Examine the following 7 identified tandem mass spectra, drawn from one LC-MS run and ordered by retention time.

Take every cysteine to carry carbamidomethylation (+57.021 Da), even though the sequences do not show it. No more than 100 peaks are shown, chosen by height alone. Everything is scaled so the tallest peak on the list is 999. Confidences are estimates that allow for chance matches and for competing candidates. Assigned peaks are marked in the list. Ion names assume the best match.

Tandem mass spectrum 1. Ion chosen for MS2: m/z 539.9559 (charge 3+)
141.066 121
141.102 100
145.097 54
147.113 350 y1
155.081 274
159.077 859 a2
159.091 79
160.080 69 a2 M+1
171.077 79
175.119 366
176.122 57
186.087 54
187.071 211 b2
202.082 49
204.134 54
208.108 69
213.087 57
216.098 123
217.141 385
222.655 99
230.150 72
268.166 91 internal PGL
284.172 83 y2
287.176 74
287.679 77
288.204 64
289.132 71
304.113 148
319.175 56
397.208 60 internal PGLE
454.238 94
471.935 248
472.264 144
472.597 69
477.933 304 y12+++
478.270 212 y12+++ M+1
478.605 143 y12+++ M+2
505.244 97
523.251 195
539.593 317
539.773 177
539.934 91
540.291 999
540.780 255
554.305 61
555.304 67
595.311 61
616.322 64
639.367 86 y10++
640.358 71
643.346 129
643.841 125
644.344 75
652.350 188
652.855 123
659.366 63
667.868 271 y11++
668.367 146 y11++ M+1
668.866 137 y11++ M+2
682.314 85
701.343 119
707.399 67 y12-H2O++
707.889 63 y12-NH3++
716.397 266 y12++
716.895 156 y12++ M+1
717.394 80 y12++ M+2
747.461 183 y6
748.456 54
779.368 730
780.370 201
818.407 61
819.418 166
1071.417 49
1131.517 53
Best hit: DAPGLECKPRPLHK
Probability: 99%
Other possibilities: nothing close

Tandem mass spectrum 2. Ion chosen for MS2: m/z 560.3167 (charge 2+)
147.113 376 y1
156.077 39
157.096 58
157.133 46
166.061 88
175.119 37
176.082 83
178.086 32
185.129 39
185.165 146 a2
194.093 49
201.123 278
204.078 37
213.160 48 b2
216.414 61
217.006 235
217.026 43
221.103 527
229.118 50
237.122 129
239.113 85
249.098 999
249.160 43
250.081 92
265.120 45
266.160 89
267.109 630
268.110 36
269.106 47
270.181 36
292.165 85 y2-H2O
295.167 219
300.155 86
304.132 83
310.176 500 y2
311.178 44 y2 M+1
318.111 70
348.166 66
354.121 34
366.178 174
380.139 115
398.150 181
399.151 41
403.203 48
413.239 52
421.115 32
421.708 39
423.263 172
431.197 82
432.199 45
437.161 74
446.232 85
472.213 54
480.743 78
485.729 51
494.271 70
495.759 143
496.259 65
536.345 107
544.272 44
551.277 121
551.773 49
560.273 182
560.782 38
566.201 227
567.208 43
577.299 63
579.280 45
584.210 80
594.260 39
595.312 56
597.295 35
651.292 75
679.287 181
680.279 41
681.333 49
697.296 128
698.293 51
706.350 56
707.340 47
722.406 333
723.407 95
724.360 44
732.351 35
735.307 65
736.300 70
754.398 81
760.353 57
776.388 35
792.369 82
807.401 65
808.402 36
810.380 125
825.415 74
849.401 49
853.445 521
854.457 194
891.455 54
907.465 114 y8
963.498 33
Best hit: VLNAQRAGYK
Probability: 90%
Other possibilities: nothing close

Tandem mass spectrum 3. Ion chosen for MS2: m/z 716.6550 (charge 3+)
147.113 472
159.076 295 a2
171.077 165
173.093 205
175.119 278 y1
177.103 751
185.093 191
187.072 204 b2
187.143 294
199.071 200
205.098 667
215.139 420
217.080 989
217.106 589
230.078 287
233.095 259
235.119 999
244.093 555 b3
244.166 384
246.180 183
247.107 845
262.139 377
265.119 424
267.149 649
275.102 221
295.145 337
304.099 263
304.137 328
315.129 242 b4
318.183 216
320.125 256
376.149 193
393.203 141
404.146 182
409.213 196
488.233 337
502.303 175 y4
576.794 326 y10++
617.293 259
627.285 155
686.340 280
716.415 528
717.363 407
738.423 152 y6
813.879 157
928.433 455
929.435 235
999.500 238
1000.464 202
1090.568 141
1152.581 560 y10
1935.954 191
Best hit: DAGACFSASEPDAMHVVLDR
Probability: 90%
Other possibilities: nothing close

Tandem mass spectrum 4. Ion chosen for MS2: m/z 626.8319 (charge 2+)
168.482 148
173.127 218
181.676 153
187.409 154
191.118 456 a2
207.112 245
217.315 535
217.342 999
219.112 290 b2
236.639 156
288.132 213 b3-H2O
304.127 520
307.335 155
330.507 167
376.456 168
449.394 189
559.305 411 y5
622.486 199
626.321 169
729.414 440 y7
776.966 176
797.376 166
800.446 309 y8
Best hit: AFSFAGLPESVK
Probability: 90%
Other possibilities: nothing close

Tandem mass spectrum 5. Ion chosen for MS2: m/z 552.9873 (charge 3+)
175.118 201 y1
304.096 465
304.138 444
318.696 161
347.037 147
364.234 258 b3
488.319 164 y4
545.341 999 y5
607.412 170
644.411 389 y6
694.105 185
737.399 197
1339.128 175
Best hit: ILHIPEFYVGSILR
Probability: 90%
Other possibilities: nothing close

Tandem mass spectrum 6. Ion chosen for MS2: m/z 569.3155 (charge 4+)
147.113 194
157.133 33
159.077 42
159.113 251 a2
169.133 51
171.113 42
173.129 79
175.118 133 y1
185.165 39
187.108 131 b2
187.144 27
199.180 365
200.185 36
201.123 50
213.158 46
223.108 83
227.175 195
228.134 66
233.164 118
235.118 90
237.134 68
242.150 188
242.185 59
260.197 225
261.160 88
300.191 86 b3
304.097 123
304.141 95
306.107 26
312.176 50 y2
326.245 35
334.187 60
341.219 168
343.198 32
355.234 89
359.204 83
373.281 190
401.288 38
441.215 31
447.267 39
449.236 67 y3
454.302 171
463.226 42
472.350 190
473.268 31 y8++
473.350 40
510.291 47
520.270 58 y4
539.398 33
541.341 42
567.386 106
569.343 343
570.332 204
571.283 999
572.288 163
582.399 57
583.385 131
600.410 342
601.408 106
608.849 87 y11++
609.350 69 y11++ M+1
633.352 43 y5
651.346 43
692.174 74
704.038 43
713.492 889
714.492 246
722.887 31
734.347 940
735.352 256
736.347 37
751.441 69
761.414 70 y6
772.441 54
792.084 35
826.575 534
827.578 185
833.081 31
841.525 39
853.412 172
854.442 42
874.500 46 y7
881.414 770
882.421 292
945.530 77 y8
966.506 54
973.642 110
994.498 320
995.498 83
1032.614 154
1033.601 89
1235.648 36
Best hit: SVLIMDGASALGTIAIQLAHHR
Probability: 90%
Other possibilities: nothing close

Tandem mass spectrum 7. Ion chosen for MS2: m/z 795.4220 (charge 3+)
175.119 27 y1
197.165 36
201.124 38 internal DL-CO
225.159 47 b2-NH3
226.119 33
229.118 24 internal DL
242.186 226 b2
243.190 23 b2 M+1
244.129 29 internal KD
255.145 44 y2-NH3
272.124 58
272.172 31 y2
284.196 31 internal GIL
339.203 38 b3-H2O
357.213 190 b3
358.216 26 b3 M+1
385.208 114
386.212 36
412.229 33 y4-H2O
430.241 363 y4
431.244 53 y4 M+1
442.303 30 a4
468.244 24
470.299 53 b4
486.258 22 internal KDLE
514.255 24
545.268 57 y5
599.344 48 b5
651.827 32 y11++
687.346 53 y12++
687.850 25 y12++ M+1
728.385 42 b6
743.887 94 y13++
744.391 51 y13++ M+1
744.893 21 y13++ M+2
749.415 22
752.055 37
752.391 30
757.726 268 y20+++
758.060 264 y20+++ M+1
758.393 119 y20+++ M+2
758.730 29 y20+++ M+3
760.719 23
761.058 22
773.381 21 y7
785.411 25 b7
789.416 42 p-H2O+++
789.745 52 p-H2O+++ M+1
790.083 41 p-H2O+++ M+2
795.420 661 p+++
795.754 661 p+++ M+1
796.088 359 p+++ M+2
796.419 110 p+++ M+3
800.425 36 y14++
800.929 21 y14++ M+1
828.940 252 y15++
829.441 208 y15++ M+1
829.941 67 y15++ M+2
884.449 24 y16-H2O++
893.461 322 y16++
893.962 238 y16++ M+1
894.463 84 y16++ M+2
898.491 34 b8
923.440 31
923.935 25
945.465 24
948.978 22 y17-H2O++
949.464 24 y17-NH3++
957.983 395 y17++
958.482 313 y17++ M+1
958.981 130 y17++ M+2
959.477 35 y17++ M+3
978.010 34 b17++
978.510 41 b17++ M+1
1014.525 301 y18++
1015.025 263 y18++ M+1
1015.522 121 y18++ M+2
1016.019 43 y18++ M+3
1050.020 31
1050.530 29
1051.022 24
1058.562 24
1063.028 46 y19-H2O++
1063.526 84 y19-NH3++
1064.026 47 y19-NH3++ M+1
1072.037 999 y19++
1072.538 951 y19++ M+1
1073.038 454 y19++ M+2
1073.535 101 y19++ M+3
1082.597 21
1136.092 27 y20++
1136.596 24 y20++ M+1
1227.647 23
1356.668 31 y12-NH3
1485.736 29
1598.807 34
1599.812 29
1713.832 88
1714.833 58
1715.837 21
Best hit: LKDLEEGILALMREVEDGTPR
Probability: 99%
Other possibilities: nothing close

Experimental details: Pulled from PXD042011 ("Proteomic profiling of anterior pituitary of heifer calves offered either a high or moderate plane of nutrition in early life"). Sample organism: Bos taurus. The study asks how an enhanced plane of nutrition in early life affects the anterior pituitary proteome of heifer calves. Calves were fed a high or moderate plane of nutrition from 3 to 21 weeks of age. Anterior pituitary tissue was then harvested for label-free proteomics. Sample details: material: anterior pituitary; time: 21 weeks of age. The digest was prepared with trypsin. Peptides were fragmented with HCD and the spectra were recorded on Q Exactive HF.